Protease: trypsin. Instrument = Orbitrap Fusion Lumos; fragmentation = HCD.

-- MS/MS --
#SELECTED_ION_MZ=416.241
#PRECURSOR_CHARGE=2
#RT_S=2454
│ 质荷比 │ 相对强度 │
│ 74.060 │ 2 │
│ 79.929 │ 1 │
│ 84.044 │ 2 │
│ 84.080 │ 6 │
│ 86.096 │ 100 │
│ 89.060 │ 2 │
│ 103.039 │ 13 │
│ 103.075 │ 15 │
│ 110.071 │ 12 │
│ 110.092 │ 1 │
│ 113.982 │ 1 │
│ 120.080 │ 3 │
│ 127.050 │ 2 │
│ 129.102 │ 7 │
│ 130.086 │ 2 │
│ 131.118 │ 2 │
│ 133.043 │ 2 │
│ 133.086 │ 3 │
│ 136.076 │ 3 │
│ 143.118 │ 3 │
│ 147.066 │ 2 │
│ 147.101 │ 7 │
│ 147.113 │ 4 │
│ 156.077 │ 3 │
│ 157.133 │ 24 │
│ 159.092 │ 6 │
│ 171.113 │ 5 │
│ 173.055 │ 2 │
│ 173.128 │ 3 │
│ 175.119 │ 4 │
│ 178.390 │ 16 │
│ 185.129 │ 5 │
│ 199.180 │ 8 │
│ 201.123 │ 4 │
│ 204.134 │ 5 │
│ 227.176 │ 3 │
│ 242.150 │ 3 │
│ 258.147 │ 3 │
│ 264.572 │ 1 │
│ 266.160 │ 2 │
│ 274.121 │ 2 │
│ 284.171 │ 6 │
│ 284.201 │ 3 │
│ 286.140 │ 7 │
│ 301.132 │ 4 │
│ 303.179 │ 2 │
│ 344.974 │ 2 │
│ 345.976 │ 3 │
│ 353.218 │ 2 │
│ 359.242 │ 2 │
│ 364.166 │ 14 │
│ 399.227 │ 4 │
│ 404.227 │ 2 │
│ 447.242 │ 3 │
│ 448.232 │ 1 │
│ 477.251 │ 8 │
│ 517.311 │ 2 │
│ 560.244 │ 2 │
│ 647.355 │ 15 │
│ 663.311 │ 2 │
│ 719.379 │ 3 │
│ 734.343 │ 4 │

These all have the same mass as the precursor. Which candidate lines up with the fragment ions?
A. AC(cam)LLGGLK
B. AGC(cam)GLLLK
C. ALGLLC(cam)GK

C, sequence ALGLLC(cam)GK. Matches (b and y ions) = 1 for A, 1 for B and 7 for C.

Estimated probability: 0.99
Ions assigned: 84.080 (immonium K-NH3); 86.096 (immonium L/I); 129.102 (y1-H2O+); 130.086 (y1-NH3+); 133.043 (immonium C(cam)); 143.118 (LG-CO internal); 147.113 (y1+); 157.133 (a2+); 171.113 (LG internal); 185.129 (b2+); 199.180 (LL-CO internal); 204.134 (y2+); 227.176 (LL internal); 242.150 (b3+); 274.121 (LC(cam) internal); 364.166 (y3+); 477.251 (y4+); 647.355 (y6+)